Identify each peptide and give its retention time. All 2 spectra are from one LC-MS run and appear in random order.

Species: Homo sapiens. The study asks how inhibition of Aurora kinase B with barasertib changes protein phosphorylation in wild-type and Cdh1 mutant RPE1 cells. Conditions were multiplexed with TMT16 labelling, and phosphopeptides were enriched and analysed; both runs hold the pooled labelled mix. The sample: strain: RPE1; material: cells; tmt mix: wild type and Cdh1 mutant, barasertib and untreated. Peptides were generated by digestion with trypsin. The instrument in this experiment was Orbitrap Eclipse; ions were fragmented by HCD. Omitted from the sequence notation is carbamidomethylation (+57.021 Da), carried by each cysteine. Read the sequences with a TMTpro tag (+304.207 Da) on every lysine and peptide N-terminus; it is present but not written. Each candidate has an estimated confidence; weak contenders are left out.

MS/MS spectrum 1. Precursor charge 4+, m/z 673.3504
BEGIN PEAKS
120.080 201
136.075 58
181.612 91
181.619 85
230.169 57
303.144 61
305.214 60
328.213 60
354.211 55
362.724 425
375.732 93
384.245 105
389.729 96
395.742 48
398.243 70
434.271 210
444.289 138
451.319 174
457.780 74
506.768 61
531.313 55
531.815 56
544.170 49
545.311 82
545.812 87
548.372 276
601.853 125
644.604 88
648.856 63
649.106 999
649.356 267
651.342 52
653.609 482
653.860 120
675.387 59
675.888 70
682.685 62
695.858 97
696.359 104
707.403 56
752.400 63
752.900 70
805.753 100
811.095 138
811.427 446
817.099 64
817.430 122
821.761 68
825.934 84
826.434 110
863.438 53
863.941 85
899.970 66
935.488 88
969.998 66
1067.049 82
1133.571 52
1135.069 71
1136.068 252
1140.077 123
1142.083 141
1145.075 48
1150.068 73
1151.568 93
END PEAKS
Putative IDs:
- RPPS[Phospho]AFFLFCSEYRPK (99%)
Fragment annotation: 362.72: b4-H3PO4²⁺, 548.37: y2, 434.27: y4²⁺, 120.08: immonium F, 451.32: y1, 601.85: b8-H3PO4²⁺, 826.43: y10²⁺ iso1, 696.36: y8²⁺ iso1, 695.86: y8²⁺, 545.81: b7-H3PO4²⁺ iso1, 863.94: b12-H3PO4²⁺ iso1, 825.93: y10²⁺, 545.31: b7-H3PO4²⁺, 752.90: y9²⁺ iso1, 398.24: b5-H3PO4²⁺, 675.89: b9-H3PO4²⁺ iso1, 648.86: precursor-H3PO4⁴⁺, 752.40: y9²⁺, 305.21: tag ion, 328.21: b3²⁺, 675.39: b9-H3PO4²⁺, 136.08: immonium Y, 863.44: b12-H3PO4²⁺
Eluted at 85.4 min

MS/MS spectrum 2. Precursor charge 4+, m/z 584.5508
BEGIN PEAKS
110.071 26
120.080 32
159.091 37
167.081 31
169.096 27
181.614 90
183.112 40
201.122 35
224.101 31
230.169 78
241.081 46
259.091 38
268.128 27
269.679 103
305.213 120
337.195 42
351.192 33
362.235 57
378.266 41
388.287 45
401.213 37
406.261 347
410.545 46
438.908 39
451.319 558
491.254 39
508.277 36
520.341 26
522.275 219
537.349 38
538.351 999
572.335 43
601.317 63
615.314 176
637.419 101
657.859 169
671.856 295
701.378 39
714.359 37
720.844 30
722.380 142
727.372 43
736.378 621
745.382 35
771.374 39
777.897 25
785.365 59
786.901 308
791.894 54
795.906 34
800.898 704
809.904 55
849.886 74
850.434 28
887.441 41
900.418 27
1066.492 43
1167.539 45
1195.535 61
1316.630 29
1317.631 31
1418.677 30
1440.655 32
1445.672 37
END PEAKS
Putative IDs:
- TPS[Phospho]EADRWLEEVSK (95%)
Fragment annotation: 538.35: y2, 800.90: b11-H3PO4²⁺, 736.38: b10-H3PO4²⁺, 451.32: y1, 406.26: b1, 671.86: b9-H3PO4²⁺, 522.28: b7-H3PO4²⁺, 615.31: b8-H3PO4²⁺, 305.21: tag ion, 269.68: y2²⁺, 637.42: y3, 849.89: b11²⁺, 785.37: b10²⁺, 241.08: internal EE-H2O, 572.34: b3-H3PO4, 378.27: a1, 887.44: b6-H3PO4, 701.38: b4-H3PO4, 259.09: internal EE, 159.09: immonium W, 720.84: b9²⁺, 850.43: b12-H3PO4²⁺, 520.34: y2-H2O
Eluted at 82.1 min